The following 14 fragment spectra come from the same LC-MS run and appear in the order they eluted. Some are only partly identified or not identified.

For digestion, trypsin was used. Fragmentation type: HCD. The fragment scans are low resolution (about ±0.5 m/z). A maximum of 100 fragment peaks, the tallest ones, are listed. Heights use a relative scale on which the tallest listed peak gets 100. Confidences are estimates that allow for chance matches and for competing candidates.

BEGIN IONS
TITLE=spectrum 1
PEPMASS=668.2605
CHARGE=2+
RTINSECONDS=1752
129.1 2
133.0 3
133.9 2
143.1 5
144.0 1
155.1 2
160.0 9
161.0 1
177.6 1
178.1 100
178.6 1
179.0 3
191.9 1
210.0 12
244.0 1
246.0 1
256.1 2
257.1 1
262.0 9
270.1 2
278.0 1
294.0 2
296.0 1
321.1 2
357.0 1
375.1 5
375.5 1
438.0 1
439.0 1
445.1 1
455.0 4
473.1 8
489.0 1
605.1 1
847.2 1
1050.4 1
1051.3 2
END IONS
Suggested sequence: VGGAC(cam)C(cam)PVC(cam)PGDS - 90%
Molecular formula: C51H82N16O20S3; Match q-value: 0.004; Measured neutral mass: 1334.506 Da
Assigned peaks:
mz,ion
375.1,y4

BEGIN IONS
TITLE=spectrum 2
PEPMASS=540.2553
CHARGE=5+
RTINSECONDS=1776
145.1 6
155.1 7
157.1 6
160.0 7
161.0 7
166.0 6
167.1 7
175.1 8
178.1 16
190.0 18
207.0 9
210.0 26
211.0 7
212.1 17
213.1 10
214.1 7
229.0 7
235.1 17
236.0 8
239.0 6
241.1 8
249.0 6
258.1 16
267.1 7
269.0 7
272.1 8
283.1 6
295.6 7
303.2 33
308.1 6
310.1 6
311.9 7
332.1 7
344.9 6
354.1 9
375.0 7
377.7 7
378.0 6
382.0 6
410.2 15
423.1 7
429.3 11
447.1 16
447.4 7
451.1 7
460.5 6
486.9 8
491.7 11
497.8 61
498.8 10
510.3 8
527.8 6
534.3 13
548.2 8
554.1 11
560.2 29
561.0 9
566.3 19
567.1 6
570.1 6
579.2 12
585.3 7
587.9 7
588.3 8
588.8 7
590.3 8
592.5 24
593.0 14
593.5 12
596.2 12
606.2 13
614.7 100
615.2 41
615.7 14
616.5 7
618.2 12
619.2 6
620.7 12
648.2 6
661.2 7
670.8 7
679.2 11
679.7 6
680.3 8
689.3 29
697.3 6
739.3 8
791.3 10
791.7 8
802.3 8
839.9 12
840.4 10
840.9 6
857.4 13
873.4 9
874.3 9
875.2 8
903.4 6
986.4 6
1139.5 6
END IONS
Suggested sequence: none found
Measured neutral mass: 2696.240 Da

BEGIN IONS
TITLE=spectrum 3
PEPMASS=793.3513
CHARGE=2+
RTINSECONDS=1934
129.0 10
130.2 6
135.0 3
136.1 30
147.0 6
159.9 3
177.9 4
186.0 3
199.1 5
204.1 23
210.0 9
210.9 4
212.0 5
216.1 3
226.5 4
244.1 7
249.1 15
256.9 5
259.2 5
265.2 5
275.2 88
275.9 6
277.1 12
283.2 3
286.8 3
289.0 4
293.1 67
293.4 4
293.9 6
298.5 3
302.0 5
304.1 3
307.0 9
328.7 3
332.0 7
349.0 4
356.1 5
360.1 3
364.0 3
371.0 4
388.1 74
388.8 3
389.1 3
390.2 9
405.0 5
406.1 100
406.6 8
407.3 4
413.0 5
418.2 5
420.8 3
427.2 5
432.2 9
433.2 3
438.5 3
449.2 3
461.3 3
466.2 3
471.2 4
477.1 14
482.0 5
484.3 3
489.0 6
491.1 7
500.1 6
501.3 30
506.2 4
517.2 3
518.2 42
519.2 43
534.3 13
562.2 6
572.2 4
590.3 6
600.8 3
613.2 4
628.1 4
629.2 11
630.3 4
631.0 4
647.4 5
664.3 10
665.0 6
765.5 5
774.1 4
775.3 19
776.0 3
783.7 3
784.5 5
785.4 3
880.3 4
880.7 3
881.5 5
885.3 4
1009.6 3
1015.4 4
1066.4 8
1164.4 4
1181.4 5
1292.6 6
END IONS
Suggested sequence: IYQN(deam)GESFQPNC(cam)K - 95%
Molecular formula: C68H100N18O24S; Measured neutral mass: 1584.688 Da
Assigned peaks:
mz,ion
129.0,y1-H2O
136.1,immonium Y
147.0,y1
249.1,a2
259.2,b2-H2O
277.1,b2
307.0,y2
388.1,b3-NH3
501.3,y4-NH3
518.2,y4
629.2,y5-NH3
630.3,y5-NH3 M+1
775.3,b7-H2O
880.3,y7
1066.4,y9
1181.4,y10

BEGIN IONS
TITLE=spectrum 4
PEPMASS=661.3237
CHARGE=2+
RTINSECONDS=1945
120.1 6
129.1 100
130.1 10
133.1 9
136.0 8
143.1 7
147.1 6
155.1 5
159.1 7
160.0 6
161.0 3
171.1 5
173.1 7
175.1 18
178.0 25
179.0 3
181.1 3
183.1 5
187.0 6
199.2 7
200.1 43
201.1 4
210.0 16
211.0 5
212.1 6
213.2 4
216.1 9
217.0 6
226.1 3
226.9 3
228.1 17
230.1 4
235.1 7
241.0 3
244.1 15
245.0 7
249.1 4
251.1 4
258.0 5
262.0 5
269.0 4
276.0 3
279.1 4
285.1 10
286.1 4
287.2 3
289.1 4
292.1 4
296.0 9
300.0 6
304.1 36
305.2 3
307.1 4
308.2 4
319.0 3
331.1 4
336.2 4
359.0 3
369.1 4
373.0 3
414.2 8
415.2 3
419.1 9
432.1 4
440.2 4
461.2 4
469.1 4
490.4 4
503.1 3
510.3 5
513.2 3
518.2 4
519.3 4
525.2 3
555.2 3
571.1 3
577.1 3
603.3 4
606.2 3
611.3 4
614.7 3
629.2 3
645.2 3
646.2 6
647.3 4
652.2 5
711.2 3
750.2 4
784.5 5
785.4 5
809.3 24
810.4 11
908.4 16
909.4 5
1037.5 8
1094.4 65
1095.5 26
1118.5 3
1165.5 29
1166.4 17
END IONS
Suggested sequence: (cam)-VAGEVYQVDER - 80%
Measured neutral mass: 1320.633 Da
Assigned peaks:
mz,ion
129.1,a1
136.0,immonium Y
175.1,y1
200.1,a2
210.0,b2-H2O
228.1,b2
285.1,b3
304.1,y2
414.2,b4
419.1,y3
513.2,b5
518.2,y4
646.2,y5
809.3,y6
810.4,y6 M+1
908.4,y7
909.4,y7 M+1
1037.5,y8
1094.4,y9
1095.5,y9 M+1
1165.5,y10
1166.4,y10 M+1

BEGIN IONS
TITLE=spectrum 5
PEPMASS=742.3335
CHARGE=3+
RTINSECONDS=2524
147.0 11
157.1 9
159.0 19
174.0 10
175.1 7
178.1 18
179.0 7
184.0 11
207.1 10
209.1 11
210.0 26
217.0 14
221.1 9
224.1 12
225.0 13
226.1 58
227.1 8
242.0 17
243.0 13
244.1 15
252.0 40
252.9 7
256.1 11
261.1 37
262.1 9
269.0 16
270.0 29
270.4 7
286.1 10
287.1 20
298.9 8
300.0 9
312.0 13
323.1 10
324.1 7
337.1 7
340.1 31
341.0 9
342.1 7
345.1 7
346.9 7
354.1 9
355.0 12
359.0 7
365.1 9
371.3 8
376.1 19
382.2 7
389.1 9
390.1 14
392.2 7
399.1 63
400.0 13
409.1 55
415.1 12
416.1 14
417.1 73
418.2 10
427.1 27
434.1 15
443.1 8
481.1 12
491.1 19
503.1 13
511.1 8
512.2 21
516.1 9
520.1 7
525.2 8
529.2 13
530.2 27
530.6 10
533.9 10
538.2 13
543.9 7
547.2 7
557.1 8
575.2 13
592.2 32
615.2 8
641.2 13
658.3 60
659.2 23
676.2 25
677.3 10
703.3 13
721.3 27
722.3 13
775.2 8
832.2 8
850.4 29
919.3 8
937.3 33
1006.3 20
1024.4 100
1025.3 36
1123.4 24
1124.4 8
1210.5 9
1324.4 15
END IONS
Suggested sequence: (cam)-QTFLEPQNSVSSEETDDNK - 65%
Measured neutral mass: 2223.979 Da
Assigned peaks:
mz,ion
147.0,y1
261.1,y2
287.1,b2
359.0,y3-NH3
376.1,y3
417.1,b3-NH3
418.2,b3-NH3 M+1
434.1,b3
491.1,y4
547.2,b4
575.2,y5-NH3
592.2,y5
658.3,b5-H2O
659.2,b5-H2O M+1
676.2,b5
677.3,b5 M+1
703.3,y6-H2O
721.3,y6
722.3,y6 M+1
775.2,y14 2+
832.2,y7-H2O
850.4,y7
919.3,y8-H2O
937.3,y8
1024.4,y9
1025.3,y9 M+1
1123.4,y10
1124.4,y10 M+1
1210.5,y11
1324.4,y12

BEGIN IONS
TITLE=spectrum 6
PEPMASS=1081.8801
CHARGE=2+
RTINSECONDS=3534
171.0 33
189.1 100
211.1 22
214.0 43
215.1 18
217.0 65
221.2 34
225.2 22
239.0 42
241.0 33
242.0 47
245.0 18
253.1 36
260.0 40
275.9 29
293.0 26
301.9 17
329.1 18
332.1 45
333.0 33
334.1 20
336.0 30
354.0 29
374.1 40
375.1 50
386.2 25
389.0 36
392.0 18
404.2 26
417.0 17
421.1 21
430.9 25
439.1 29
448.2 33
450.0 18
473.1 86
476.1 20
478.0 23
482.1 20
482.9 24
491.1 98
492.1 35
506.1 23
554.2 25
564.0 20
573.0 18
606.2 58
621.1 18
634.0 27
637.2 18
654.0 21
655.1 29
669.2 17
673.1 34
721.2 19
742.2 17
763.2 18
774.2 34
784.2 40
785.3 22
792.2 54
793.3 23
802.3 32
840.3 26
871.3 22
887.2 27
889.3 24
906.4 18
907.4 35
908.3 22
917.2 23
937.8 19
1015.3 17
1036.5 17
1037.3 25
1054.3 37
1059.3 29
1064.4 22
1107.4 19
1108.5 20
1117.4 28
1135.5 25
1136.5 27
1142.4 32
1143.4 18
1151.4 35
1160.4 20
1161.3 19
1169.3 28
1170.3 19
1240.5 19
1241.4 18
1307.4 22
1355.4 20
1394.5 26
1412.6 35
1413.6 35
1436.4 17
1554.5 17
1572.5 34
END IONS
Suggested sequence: SEDGSDC(cam)GDADFDWDHTFS - 99%
Molecular formula: C89H115N23O39S; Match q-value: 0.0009; Measured neutral mass: 2161.746 Da
Assigned peaks:
mz,ion
189.1,a2
217.0,b2
253.1,y2
332.1,b3
354.0,y3
389.0,b4
476.1,b5
491.1,y4
492.1,y4 M+1
573.0,b6-H2O
606.2,y5
792.2,y6
793.3,y6 M+1
889.3,y7-H2O
907.4,y7
908.3,y7 M+1
1054.3,y8
1169.3,y9
1170.3,y9 M+1
1240.5,y10
1241.4,y10 M+1
1355.4,y11
1394.5,y12-H2O
1412.6,y12
1413.6,y12 M+1
1554.5,y13-H2O
1572.5,y13

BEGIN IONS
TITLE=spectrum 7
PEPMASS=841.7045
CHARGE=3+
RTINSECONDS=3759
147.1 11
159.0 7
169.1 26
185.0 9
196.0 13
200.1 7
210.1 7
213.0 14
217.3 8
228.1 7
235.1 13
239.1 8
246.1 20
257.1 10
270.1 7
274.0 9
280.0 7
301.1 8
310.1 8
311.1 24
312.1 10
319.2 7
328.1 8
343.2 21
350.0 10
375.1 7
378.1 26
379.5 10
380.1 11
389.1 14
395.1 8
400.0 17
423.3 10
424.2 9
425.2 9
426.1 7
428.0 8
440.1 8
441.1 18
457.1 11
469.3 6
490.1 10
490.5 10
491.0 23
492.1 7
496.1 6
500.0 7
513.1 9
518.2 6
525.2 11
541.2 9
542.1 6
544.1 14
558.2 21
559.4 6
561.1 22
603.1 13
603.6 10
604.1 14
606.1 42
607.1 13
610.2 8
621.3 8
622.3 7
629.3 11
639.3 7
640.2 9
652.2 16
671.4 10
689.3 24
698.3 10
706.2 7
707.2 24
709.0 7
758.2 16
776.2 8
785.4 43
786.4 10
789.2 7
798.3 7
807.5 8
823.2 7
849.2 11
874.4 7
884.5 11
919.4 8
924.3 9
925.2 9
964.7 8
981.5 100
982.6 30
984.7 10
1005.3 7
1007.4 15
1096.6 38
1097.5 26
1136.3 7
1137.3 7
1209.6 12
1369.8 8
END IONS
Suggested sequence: (cam)-C(cam)C(cam)LDTC(cam)GTEC(cam)LDPVNITNPVK - 90%
Molecular formula: C101H167N29O38S4; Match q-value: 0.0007; Measured neutral mass: 2522.092 Da
Assigned peaks:
mz,ion
147.1,y1
228.1,y2-H2O
246.1,y2
343.2,y3
350.0,a2
378.1,b2
457.1,y4
491.0,b3
492.1,b3 M+1
541.2,y5-NH3
558.2,y5
606.1,b4
607.1,b4 M+1
671.4,y6
689.3,b5-H2O
707.2,b5
785.4,y7
786.4,y7 M+1
849.2,b6-H2O
884.5,y8
924.3,b7
981.5,y9
982.6,y9 M+1
1096.6,y10
1097.5,y10 M+1
1136.3,b9-H2O
1209.6,y11
1369.8,y12

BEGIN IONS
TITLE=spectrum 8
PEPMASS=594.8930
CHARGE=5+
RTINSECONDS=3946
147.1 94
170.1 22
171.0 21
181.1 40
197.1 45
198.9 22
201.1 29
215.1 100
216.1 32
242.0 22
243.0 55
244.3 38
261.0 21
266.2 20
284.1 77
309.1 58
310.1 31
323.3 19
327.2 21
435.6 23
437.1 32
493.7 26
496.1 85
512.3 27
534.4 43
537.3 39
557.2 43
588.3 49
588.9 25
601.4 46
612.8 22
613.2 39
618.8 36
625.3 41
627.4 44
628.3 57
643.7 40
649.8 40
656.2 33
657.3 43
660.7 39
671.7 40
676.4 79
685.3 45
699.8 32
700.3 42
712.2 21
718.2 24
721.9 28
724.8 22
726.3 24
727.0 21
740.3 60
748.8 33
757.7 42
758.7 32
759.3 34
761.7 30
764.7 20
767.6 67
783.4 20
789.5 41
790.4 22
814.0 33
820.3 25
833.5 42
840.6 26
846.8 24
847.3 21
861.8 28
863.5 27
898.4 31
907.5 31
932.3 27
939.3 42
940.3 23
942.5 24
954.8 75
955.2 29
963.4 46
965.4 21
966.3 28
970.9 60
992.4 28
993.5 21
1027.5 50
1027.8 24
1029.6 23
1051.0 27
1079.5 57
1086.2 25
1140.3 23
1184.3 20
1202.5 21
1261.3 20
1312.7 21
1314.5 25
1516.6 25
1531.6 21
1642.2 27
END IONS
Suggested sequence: IESQ(deam)ENSKLSQEFHSLEDKLDLDHK - 45%; or IESQEN(deam)SKLSQEFHSLEDKLDLDHK - 45%
The fragments leave the site open.
Measured neutral mass: 2969.429 Da
Assigned peaks, taking the likeliest candidate:
mz,ion
147.1,y1
215.1,a2
243.0,b2
266.2,y2-H2O
284.1,y2
512.3,y4
588.3,b5
618.8,y15 3+
627.4,y5
685.3,y17 3+ or b6-NH3
740.3,y6
761.7,b13 2+
863.5,y14 2+
965.4,y8-H2O
970.9,y16 2+
1027.5,y17 2+
1312.7,y11

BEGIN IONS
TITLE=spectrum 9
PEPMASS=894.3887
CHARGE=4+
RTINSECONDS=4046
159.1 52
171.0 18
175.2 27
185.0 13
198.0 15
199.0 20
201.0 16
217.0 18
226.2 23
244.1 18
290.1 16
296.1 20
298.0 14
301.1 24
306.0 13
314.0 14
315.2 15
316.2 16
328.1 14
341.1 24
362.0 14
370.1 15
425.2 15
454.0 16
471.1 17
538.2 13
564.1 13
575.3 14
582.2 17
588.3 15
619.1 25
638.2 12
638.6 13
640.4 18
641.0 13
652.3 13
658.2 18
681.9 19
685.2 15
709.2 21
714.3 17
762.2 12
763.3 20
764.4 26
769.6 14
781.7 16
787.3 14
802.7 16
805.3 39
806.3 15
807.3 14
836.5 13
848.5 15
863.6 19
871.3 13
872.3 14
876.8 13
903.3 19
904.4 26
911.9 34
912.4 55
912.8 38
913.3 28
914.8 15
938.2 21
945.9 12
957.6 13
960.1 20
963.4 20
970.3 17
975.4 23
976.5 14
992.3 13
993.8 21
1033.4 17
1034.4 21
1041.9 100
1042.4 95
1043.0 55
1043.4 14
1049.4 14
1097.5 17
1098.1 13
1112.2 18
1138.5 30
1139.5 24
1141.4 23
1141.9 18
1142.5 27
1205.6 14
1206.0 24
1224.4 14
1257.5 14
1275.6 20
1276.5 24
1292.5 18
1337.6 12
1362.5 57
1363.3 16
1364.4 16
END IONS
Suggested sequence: SVDQGLSQPTDDSC(cam)FDPYTVSHYAVGEEWER - 99%
Molecular formula: C154H220N40O57S; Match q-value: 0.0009; Measured neutral mass: 3573.526 Da
Assigned peaks:
mz,ion
159.1,immonium W
175.2,y1
582.2,b6-H2O
619.1,y4
787.3,y6-H2O or a8
805.3,y6
806.3,y6 M+1
876.8,b16 2+
904.4,y7
911.9,y15 2+
912.4,b9
975.4,y8
976.5,y8 M+1
1098.1,b20-H2O 2+
1138.5,y9
1139.5,y9 M+1
1275.6,y10
1362.5,y11

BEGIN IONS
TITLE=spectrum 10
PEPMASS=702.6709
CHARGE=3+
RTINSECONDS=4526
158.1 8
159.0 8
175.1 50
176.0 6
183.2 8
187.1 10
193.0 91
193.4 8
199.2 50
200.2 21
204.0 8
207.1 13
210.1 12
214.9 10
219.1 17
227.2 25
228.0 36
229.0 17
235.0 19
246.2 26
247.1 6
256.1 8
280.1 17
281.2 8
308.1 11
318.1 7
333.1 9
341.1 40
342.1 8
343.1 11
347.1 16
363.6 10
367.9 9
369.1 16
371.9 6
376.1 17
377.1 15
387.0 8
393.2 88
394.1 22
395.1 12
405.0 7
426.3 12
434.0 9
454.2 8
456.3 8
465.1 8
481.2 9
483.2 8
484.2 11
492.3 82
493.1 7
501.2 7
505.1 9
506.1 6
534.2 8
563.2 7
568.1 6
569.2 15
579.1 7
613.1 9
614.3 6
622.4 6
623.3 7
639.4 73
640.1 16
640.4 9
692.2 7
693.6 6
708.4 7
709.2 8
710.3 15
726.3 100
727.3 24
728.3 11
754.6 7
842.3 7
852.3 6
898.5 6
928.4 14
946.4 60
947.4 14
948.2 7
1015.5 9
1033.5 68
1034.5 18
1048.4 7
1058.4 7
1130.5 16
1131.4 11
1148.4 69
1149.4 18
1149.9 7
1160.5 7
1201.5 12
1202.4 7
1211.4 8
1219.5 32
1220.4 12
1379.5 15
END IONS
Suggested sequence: no peptide assigned
Measured neutral mass: 2104.991 Da

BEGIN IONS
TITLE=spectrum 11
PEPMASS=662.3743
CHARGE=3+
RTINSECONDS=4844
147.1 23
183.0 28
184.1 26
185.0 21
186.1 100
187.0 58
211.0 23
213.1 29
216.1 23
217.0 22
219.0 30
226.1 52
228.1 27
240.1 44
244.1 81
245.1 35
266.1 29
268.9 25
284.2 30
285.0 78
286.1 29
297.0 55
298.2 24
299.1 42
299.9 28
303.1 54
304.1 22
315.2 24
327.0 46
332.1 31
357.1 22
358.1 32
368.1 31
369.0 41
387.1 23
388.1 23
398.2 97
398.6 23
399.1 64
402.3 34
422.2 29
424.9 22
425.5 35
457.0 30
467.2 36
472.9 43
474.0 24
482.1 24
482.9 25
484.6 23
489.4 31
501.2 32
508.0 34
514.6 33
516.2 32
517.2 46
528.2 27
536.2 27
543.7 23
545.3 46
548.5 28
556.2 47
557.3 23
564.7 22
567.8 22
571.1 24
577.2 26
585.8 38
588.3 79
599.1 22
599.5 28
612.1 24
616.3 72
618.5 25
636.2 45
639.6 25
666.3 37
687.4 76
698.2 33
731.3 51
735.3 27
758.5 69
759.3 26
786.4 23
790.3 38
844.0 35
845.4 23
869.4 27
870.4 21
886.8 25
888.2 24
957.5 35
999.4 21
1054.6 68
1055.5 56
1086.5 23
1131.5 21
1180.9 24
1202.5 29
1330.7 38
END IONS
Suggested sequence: (cam)-AGVLFAVTDPAQAVVSVGVK - 70%
Measured neutral mass: 1984.101 Da
Assigned peaks:
mz,ion
147.1,y1
186.1,b2
303.1,y3
398.2,b4
402.3,y4
514.6,b10 2+
528.2,y11 2+ or b5-NH3
545.3,b5
585.8,y12 2+
588.3,y6
616.3,b6
636.2,y13 2+
687.4,y7
758.5,y8
759.3,y8 M+1
957.5,y10
1054.6,y11
1055.5,y11 M+1

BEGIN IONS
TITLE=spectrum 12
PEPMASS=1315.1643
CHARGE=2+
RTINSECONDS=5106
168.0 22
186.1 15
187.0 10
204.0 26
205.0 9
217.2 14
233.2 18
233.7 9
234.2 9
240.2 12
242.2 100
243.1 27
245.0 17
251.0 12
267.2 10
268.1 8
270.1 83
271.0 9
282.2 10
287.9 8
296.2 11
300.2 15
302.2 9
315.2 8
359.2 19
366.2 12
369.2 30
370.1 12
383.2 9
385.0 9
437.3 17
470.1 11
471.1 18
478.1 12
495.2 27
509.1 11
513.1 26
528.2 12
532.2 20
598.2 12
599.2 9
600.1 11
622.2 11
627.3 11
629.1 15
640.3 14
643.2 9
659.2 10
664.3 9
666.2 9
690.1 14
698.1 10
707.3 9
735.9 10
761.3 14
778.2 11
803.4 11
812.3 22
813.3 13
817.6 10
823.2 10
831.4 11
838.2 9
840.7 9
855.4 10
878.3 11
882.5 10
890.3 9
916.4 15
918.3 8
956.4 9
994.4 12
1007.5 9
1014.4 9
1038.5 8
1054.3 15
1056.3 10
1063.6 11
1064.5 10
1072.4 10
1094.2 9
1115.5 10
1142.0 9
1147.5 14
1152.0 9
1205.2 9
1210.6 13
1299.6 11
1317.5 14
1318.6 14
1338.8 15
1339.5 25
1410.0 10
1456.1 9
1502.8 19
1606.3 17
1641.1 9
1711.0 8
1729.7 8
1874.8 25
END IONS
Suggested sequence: (cam)-VLVSGLEPSTSYEFFLYGLHEGK - 75%
Measured neutral mass: 2628.314 Da
Assigned peaks:
mz,ion
186.1,y2-H2O
204.0,y2
242.2,a2
270.1,b2
369.2,b3
470.1,y4
495.2,b5-H2O
513.1,b5
622.2,y6-H2O
640.3,y6
803.4,y7
916.4,y8
1210.6,y10
1339.5,y11
1874.8,y16

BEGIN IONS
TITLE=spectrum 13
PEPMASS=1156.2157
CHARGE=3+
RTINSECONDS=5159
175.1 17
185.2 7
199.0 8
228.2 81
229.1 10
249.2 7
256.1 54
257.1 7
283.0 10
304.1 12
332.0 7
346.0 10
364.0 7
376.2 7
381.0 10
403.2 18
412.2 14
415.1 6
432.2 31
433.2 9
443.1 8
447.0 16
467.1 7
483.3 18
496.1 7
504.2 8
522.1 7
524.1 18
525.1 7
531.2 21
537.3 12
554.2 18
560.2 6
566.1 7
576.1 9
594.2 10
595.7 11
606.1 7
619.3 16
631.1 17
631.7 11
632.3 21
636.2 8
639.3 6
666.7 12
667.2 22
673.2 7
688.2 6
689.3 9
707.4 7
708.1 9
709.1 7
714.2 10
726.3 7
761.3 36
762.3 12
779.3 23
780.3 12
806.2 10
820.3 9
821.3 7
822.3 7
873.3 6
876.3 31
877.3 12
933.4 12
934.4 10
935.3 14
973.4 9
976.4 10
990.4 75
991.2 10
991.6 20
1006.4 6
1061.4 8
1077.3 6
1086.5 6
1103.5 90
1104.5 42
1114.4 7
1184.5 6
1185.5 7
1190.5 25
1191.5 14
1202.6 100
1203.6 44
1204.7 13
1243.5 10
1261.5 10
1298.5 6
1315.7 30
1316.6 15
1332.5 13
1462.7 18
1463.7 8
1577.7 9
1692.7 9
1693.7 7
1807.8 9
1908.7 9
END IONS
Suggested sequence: (cam)-VVFTDC(cam)PGQEAALLTDDDFIVLNDETVQER - 50%
Measured neutral mass: 3465.625 Da
Assigned peaks:
mz,ion
175.1,y1
228.2,a2
256.1,b2
304.1,y2
403.2,b3
415.1,y3-NH3
432.2,y3
433.2,y3 M+1
467.1,b8 2+
504.2,b4
531.2,y4
595.7,b10 2+
619.3,b5
632.3,y5
761.3,y6
762.3,y6 M+1
779.3,b6
780.3,b6 M+1
876.3,y7 or b7
933.4,b8
973.4,y8-NH3
990.4,y8
991.2,y8 M+1
1061.4,b9
1086.5,y9-NH3
1103.5,y9
1104.5,y9 M+1
1184.5,y10-H2O
1185.5,y10-NH3
1190.5,b10
1191.5,b10 M+1
1202.6,y10
1243.5,b11-H2O
1261.5,b11
1298.5,y11-NH3
1315.7,y11
1316.6,y11 M+1
1332.5,b12
1462.7,y12
1463.7,y12 M+1
1577.7,y13
1692.7,y14
1693.7,y14 M+1
1807.8,y15
1908.7,y16

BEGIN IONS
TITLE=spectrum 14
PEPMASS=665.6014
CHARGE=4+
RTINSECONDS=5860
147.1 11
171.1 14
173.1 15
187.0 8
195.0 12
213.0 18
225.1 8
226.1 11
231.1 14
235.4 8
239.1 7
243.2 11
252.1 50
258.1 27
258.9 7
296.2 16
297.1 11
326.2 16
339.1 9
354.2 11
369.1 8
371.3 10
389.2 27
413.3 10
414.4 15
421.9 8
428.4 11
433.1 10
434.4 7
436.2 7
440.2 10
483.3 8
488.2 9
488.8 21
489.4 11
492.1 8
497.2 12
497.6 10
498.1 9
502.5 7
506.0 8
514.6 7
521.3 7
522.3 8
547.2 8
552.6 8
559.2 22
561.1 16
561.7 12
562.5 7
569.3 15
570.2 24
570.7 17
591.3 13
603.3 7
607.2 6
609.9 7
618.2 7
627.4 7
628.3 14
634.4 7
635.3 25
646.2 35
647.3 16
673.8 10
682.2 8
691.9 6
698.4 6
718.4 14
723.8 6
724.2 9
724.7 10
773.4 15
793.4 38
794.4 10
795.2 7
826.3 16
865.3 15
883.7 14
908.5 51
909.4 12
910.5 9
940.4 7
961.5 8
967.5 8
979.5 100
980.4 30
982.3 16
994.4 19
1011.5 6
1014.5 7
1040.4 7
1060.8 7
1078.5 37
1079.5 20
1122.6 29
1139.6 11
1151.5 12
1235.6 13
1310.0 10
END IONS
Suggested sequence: QK(cam)PQITEEQLETVVADFSGLLEK - 45%; or (cam)-QKPQITEEQLETVVADFSGLLEK - 25%
The fragments leave the site open.
Measured neutral mass: 2658.376 Da
Assigned peaks, taking the likeliest candidate:
mz,ion
147.1,y1
252.1,y4 2+
258.1,y2-H2O
389.2,y3
521.3,b4-H2O
522.3,b4-NH3
559.2,y5
570.2,b9 2+
628.3,y6-H2O
634.4,b5-H2O
635.3,b5-NH3
646.2,y6
647.3,y6 M+1
793.4,y7
794.4,y7 M+1
908.5,y8
909.4,y8 M+1
961.5,y9-H2O
979.5,y9
980.4,y9 M+1
994.4,b8-NH3
1011.5,b8
1078.5,y10
1139.6,b9
1235.6,b10-NH3